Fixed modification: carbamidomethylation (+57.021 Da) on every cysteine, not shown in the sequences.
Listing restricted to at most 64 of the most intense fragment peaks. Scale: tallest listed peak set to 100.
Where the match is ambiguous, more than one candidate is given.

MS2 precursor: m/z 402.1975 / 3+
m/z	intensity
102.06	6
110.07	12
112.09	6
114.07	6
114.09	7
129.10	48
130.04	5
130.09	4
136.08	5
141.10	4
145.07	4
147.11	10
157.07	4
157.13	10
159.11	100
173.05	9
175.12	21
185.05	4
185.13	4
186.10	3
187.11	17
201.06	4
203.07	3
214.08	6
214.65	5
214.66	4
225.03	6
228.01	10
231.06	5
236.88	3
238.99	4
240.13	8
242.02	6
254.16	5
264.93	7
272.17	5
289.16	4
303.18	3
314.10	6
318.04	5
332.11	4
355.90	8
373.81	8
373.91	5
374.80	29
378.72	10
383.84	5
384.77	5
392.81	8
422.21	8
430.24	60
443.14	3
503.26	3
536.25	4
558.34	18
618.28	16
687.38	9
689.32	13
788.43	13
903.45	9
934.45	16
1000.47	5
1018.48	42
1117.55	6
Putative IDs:
1) SVDDTEKPSAR | confident, 99%
Modified residues: none; Calculated mass: 1203.5731 Da; Error: -2.1 ppm; Intensity explained: 47%; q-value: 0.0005; Order not shown by the fragments: P8-A10
Assignments: 175.12 is y1, 430.24 is y4, 558.34 is y5, 687.38 is y6, 788.43 is y7, 903.45 is y8, 1018.48 is y9, 1117.55 is y10, 187.11 is b2, 1000.47 is y9-H2O, 159.11 is a2, 203.07 is int. DD-CO, 231.06 is int. DD, 314.10 is int. DDT-H2O, 332.11 is int. DDT, 102.06 is immonium E, 112.09 is immonium R-NH3

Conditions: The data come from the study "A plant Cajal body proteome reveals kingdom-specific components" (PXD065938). Sample source (organism): Nicotiana benthamiana. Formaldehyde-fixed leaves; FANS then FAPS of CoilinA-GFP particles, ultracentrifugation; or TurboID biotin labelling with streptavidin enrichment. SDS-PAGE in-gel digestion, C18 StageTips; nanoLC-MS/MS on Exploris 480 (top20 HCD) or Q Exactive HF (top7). Experimental condition: material: leaf; extract: streptavidin-enriched biotinylated proteins; treatment: biotin labelling; method: Q Exactive HF, top7; pooled peak list. Protease for the digest: trypsin. Fragment peaks have been charge-reduced to 1+ wherever their charge could be determined.